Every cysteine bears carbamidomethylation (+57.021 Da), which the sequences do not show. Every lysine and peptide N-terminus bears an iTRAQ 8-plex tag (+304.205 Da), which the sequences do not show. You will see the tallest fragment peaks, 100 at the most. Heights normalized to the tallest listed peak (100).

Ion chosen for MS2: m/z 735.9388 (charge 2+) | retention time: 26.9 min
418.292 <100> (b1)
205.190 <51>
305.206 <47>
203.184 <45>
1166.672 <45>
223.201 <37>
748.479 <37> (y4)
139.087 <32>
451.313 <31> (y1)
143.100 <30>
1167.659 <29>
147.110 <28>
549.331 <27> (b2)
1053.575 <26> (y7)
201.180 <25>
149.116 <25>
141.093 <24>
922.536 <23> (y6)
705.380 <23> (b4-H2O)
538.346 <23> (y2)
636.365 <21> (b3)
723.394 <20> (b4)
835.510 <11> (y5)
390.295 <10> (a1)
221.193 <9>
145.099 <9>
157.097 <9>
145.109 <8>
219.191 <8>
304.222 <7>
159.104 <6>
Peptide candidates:
- IMSSPLSK (firm, 99%)
Mods: only the fixed ones
Elemental formula: C51[13C]14H115N15[15N]2O18S
Error: -7.2 ppm
Explained intensity: 43%
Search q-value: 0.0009
Precursor neutral mass: 1469.863 Da

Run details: Protease: trypsin. The data come from Q Exactive.